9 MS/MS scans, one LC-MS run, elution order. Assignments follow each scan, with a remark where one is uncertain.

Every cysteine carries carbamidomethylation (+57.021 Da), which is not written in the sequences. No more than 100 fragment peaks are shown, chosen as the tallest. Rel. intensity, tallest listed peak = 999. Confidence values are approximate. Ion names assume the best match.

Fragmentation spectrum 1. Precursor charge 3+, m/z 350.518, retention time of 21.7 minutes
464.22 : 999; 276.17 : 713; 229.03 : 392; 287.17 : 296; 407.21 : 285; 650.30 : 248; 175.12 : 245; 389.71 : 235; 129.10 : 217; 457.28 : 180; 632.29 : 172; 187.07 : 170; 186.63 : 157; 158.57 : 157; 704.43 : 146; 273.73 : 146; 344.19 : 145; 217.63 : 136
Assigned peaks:
175.12	y1
276.17	y2
407.21	y3
464.22	y4
650.30	y6
287.17	b3
457.28	b5
632.29	y6-H2O
187.07	int. GE
Peptide call: KSAIGEGMTR
Probability: 0.99
Calculated monoisotopic mass: 1048.5335 Da; Share of listed intensity explained: 66%; Measured neutral mass: 1048.532 Da

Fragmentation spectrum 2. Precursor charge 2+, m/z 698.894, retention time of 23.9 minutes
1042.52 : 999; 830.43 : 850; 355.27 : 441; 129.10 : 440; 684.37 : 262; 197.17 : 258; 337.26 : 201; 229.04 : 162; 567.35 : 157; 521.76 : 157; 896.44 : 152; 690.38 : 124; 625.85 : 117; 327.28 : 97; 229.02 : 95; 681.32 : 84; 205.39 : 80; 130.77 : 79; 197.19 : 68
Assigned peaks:
830.43	y7
1042.52	y9
521.76	y9 2+
355.27	b3
567.35	b5
625.85	b11 2+
337.26	b3-H2O
327.28	a3
690.38	precursor-NH3 2+
681.32	int. PDPKNE
684.37	int. PKNESK
Peptide call: KLIPDPKNESKQ
Probability: 0.90
Calculated monoisotopic mass: 1395.7722 Da; Share of listed intensity explained: 72%; Measured neutral mass: 1395.773 Da

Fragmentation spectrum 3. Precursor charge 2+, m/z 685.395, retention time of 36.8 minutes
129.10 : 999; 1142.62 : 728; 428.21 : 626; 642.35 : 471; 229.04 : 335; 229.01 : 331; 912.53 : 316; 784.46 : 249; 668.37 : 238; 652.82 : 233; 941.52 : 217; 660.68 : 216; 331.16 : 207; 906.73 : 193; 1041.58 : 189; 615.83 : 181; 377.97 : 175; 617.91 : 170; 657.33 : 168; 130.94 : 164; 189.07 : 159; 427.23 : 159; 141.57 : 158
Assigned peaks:
331.16	y3
912.53	y8
1142.62	y10
Peptide call: KVTEQALLRPQS
Probability: 0.90
Calculated monoisotopic mass: 1368.7725 Da; Share of listed intensity explained: 18%; Measured neutral mass: 1368.775 Da

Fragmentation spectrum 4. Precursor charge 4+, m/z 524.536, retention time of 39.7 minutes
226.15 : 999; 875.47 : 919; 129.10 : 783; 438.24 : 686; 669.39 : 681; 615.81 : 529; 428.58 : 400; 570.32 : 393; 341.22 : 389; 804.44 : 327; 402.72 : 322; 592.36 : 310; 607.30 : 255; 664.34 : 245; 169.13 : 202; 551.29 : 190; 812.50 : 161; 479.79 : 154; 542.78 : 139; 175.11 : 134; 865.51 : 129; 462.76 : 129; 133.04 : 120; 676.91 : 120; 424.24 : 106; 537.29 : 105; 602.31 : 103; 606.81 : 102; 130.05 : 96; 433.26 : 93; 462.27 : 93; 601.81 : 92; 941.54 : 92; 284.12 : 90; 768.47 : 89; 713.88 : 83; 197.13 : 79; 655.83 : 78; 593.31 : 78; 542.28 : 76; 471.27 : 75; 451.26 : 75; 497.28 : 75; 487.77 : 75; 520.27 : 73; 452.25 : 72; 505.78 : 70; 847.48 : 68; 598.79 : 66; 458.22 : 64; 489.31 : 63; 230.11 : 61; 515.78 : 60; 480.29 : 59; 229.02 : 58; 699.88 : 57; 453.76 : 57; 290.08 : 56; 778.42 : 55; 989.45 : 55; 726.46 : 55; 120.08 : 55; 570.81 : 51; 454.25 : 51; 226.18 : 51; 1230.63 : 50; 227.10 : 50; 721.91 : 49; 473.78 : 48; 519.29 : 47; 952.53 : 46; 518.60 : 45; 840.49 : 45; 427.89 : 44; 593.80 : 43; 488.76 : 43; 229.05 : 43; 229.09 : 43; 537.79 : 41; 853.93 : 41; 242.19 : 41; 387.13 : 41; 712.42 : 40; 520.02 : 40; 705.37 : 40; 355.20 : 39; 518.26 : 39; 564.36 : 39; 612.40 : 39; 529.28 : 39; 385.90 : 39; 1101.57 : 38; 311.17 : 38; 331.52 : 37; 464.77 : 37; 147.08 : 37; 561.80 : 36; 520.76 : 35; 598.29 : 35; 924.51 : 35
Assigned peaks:
341.22	y3
570.32	y5
669.39	y6
768.47	y7
865.51	y8
433.26	y8 2+
242.19	b2
612.40	b5
726.46	b6
840.49	b7
941.54	b8
471.27	b8 2+
1101.57	b9
551.29	b9 2+
1230.63	b10
615.81	b10 2+
664.34	b11 2+
713.88	b12 2+
226.15	y2-H2O
451.26	y4-H2O
452.25	y4-NH3
924.51	b8-NH3
462.27	b8-H2O 2+
462.76	b8-NH3 2+
542.28	b9-H2O 2+
542.78	b9-NH3 2+
606.81	b10-H2O 2+
607.30	b10-NH3 2+
655.83	b11-NH3 2+
705.37	b12-NH3 2+
520.02	precursor-H2O 4+
387.13	int. CEP
133.04	immonium C(cam)
Peptide call: KIKELNNTCEPVVTQPKP
Probability: 0.99
Calculated monoisotopic mass: 2094.1143 Da; Share of listed intensity explained: 42%; Measured neutral mass: 2094.115 Da

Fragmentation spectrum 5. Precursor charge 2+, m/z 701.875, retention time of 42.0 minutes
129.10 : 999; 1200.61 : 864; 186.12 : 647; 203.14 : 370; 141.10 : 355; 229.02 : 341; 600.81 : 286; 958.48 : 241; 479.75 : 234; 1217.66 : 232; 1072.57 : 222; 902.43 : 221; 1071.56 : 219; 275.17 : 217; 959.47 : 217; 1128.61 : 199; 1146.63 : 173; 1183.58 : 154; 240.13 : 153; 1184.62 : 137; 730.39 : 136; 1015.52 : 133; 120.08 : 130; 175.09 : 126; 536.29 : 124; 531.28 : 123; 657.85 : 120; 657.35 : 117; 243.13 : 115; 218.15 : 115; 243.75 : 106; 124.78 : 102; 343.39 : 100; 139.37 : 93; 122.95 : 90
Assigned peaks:
203.14	y2
958.48	b8
479.75	b8 2+
1071.56	b9
536.29	b9 2+
1200.61	b10
600.81	b10 2+
657.35	b11 2+
1183.58	b10-NH3
657.85	b11 2+ isotope
1072.57	b9 isotope
Peptide call: KKLQEESDLELA
Probability: 0.90
Calculated monoisotopic mass: 1401.7351 Da; Share of listed intensity explained: 36%; Measured neutral mass: 1401.735 Da

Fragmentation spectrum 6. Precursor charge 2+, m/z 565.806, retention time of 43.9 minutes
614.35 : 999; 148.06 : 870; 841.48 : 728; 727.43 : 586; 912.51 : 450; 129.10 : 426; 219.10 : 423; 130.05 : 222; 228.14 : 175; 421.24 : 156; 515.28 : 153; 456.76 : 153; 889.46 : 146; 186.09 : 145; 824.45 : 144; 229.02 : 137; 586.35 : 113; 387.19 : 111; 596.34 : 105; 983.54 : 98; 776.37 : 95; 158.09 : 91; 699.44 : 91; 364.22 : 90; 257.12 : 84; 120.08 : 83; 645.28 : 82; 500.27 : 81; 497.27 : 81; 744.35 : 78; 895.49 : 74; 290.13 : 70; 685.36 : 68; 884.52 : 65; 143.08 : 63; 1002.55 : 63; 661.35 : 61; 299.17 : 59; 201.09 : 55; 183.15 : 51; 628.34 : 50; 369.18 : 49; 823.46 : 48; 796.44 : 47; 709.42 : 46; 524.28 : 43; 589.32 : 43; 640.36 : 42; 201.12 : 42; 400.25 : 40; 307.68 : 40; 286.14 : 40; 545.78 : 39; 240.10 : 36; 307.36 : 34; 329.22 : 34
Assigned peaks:
148.06	y1
219.10	y2
290.13	y3
329.22	b3
400.25	b4
515.28	b5
614.35	b6
307.68	b6 2+
727.43	b7
364.22	b7 2+
841.48	b8
421.24	b8 2+
912.51	b9
456.76	b9 2+
983.54	b10
130.05	y1-H2O
201.09	y2-H2O
497.27	b5-H2O
596.34	b6-H2O
709.42	b7-H2O
823.46	b8-H2O
824.45	b8-NH3
895.49	b9-NH3
586.35	a6
699.44	a7
884.52	a9
143.08	int. AA
158.09	int. NA-CO
186.09	int. NA
201.12	int. VT
228.14	int. IN
286.14	int. ADV
299.17	int. INA
387.19	int. VTAD
Peptide call: KVTADVINAAE
Probability: 0.99
Calculated monoisotopic mass: 1129.5979 Da; Share of listed intensity explained: 78%; Measured neutral mass: 1129.597 Da

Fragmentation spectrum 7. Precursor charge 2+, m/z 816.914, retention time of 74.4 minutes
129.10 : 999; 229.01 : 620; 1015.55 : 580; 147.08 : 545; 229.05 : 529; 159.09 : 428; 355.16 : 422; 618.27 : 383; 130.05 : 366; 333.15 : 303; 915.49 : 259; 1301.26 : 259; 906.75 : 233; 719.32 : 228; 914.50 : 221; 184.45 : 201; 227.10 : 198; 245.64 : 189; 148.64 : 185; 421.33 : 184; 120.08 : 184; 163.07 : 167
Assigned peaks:
163.07	y2
618.27	y6
719.32	y7
914.50	b8
1015.55	b9
355.16	int. PEQ
159.09	immonium W
Peptide call: KSSALQWLTPEQTSG
Probability: 0.60
Measured neutral mass: 1631.813 Da

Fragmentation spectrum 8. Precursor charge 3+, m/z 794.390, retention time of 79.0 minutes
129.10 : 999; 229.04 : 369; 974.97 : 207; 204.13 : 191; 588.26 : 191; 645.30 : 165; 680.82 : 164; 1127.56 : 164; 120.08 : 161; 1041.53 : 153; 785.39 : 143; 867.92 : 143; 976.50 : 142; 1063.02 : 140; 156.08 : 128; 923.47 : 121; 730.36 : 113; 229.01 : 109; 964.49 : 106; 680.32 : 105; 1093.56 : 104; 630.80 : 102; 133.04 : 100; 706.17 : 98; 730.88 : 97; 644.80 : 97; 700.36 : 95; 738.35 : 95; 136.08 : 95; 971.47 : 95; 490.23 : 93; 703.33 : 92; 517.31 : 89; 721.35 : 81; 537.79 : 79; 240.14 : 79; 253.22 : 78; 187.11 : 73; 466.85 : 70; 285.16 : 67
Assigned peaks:
204.13	y2
923.47	y8
1093.56	y10
700.36	b6
588.26	b10 2+
644.80	b11 2+
680.32	b12 2+
187.11	y2-NH3
240.14	b2-H2O
721.35	b13-NH3 2+
490.23	int. QFVD
120.08	immonium F
133.04	immonium C(cam)
680.82	b12 2+ isotope
Peptide call: KEAQSRCGEEIAVQFVDMVKG
Probability: 0.90
Calculated monoisotopic mass: 2380.1515 Da; Share of listed intensity explained: 29%; Measured neutral mass: 2380.148 Da

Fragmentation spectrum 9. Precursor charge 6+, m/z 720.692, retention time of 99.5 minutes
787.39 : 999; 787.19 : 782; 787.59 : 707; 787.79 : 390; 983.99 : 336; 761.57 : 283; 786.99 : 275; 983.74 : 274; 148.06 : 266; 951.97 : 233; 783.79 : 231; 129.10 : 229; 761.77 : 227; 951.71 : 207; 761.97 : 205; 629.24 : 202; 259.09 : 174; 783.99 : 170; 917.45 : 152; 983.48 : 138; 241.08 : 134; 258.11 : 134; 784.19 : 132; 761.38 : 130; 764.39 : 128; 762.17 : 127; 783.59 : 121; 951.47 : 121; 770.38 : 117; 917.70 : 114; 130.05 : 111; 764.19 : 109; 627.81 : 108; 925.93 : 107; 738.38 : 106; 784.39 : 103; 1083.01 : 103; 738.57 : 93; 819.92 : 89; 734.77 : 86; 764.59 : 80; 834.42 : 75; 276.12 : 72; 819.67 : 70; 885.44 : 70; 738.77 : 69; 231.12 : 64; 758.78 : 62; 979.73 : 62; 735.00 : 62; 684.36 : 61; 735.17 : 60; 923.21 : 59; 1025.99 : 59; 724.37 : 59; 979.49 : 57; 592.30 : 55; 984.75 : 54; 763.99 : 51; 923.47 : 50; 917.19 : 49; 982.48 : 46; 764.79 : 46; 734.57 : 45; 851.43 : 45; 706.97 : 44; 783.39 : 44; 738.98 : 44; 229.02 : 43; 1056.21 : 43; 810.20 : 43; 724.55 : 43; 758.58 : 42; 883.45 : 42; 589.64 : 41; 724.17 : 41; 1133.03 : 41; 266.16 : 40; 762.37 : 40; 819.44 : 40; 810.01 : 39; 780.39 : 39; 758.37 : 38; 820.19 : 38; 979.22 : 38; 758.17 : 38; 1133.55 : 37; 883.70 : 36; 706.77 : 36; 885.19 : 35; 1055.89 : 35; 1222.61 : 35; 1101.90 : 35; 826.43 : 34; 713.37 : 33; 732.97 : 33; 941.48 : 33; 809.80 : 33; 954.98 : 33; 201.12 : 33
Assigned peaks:
148.06	y1
276.12	y2
266.16	b2
592.30	b10 2+
627.81	b11 2+
684.36	b12 2+
770.38	b14 2+
834.42	b15 2+
589.64	b16 3+
713.37	b20 3+
1055.89	b29 3+
130.05	y1-H2O
258.11	y2-H2O
259.09	y2-NH3
1083.01	y19-NH3 2+
761.38	b14-H2O 2+
Peptide call: KHEGFERDLAALGDKVNSLGETAERLIQSHPESAEDLQE
Probability: 0.90
Calculated monoisotopic mass: 4318.1102 Da; Share of listed intensity explained: 13%; Measured neutral mass: 4318.108 Da

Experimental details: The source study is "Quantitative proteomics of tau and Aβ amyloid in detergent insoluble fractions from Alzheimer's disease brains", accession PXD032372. Taxon: Homo sapiens. Recorded for this sample: material: frontal cortex; clinical group: Alzheimer's disease. The protease here was Lys-N. Fragment spectra were generated by HCD and measured on Orbitrap Eclipse.